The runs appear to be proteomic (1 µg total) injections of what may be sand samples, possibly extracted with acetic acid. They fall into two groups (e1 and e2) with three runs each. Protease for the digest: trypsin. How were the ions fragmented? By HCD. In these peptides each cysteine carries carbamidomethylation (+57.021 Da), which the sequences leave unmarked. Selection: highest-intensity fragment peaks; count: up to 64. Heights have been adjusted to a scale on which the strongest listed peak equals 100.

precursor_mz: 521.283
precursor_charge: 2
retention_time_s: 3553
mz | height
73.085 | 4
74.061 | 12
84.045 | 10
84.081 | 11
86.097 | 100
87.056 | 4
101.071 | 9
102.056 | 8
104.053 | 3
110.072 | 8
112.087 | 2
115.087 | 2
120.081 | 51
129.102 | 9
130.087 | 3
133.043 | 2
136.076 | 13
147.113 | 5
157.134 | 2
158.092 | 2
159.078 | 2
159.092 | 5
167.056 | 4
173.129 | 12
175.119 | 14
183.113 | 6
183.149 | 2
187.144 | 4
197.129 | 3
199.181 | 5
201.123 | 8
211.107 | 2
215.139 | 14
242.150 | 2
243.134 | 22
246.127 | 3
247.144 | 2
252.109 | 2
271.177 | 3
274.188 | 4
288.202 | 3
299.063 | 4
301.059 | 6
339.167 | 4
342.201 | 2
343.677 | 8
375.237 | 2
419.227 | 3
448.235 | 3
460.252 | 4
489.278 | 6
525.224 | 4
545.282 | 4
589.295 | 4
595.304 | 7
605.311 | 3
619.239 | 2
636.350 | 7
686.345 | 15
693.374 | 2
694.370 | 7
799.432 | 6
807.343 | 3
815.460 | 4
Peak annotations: 175.119 is y1 | 274.188 is y2 | 460.252 is y4 | 589.295 is y5 | 686.345 is y6 | 343.677 is y6^2 | 799.432 is y7 | 243.134 is b2 | 158.092 is y1-NH3 | 215.139 is a2 | 84.045 is immonium E-H2O | 86.097 is immonium L/I | 102.056 is immonium E | 112.087 is immonium R-NH3
Assignment: IELPEGEVR
P(correct): 99%
Also possible: none found
Molecular formula: C45H76N12O16; Monoisotopic mass: 1040.5502 Da; Cleavages seen: 6 of 8; Cleavage: one end was not made by the enzyme; Residues whose order the peaks leave open: I1-E2, G6-E7